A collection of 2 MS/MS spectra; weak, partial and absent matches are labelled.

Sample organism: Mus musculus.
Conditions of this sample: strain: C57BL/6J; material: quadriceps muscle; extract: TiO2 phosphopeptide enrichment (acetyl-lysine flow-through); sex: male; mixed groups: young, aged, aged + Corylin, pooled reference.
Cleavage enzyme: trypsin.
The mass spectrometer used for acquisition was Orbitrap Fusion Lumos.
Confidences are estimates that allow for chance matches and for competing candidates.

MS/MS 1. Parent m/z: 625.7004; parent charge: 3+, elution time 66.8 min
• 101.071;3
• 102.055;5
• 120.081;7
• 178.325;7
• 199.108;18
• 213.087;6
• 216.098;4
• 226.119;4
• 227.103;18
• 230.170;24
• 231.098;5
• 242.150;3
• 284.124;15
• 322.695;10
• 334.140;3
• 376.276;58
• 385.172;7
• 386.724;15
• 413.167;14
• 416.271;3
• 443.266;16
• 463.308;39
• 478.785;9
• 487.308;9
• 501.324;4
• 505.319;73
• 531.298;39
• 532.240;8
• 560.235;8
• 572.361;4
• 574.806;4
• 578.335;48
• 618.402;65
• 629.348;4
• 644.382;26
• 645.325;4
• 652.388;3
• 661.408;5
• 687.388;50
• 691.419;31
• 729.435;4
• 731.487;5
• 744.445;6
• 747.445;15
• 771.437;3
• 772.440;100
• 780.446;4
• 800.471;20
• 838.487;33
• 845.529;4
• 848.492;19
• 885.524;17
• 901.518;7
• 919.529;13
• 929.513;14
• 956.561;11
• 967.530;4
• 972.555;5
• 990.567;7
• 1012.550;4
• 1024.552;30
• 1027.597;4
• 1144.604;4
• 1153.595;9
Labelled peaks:
376.276: y1 +K[TMT6plex]
505.319: y2 +E
618.402: y3 +L
731.487: y4 +L
845.529: y5 +N
501.324: b3 +[TMT6plex]-LAS
572.361: b4 +A
687.388: b5 +D
800.471: b6 +I
929.513: b7 +E
1144.604: b9 +TN
487.308: y2-H2O
1012.550: b8-H2O
901.518: a7
102.055: imm E
230.170: whole tag
Interpretation: [TMT6plex]-LASADIETNLLEK[TMT6plex] - medium, 75%
Precursor neutral mass: 1874.079 Da

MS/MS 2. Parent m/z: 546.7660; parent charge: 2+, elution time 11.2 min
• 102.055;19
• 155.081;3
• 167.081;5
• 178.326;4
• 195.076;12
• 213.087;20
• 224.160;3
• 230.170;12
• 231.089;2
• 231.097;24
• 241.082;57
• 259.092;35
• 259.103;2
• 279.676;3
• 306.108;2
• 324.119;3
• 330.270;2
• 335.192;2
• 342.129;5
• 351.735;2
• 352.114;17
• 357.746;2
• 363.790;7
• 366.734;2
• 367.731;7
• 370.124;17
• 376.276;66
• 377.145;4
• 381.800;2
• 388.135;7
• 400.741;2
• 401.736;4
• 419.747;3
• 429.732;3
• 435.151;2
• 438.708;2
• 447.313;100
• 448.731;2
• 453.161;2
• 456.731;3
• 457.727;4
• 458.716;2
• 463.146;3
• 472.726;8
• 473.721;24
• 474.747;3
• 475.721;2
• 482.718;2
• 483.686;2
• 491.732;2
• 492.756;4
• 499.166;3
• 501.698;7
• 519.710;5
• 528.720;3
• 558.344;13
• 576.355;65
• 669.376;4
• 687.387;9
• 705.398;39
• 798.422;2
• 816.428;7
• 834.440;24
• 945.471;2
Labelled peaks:
376.276: y1 +K[TMT6plex]
447.313: y2 +A
576.355: y3 +E
705.398: y4 +E
834.440: y5 +E
259.092: b2 +EE
388.135: b3 +E
558.344: y3-H2O
687.387: y4-H2O
816.428: y5-H2O
945.471: y6-H2O
241.082: b2-H2O
370.124: b3-H2O
499.166: b4-H2O
102.055: a1
231.097: a2
230.170: whole tag
Interpretation: EEEEEAK[TMT6plex] - low, 55% or EEEEAEK[TMT6plex] - very low, 20%
The order of two neighbouring residues is in doubt.
Precursor neutral mass: 1091.517 Da